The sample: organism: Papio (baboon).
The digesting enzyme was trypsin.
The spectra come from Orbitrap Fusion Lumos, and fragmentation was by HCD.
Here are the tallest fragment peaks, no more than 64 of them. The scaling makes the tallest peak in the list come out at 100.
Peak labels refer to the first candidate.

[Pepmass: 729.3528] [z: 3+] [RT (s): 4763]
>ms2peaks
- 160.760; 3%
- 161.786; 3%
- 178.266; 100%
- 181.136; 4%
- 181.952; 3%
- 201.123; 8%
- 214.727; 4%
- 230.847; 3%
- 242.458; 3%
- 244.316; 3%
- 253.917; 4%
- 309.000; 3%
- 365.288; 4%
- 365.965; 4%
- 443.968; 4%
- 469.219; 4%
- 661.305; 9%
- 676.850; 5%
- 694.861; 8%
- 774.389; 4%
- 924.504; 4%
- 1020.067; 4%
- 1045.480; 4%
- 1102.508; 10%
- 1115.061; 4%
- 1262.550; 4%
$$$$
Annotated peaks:
* 201.123 = a2
* 661.305 = y5
* 774.389 = y6
* 924.504 = b10
* 1045.480 = y8
* 1102.508 = y9
* 1262.550 = y10
Hits:
1. DLGGIVLANAC[Carbamidomethyl]GPC[Propionamide]IGQWDR [possible, 40%]
Precursor neutral mass: 2185.037 Da